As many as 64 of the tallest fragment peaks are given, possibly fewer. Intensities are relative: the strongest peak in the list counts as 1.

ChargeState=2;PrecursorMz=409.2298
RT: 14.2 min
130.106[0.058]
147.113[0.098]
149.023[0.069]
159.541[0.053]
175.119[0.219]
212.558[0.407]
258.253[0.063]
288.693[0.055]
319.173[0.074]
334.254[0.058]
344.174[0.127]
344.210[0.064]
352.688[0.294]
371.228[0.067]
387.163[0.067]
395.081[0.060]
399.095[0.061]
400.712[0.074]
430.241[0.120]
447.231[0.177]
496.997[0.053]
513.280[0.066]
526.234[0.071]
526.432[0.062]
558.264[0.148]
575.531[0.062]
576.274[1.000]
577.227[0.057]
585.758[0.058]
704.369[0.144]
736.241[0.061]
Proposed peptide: LKEQGSR
Probability: 80%
Other contenders: IKEQGSR (20%)
Mass alone cannot separate the I and L versions.
Annotation (first sequence): 175.119: y1, 319.173: y3, 344.174: y6-17^2+, 352.688: y6^2+, 371.228: b3, 400.712: p-17^2+, 447.231: y4, 558.264: y5-18, 576.274: y5, 704.369: y6

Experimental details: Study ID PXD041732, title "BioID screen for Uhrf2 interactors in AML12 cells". The sample originates from Mus musculus. Sample conditions: strain: AML12; material: hepatocyte cell line cells; genotype: doxycycline-inducible Uhrf2-BioID; treatment: doxycycline + MG-132; dose: doxycycline 10 ug/ml, MG-132 5 uM; medium: DMEM, 10% FBS, 1% penicillin/streptomycin, 50 uM biotin; extract: streptavidin pull-down of biotinylated proteins. The peptides come from proteins digested with trypsin. Instrument used: Q Exactive HF.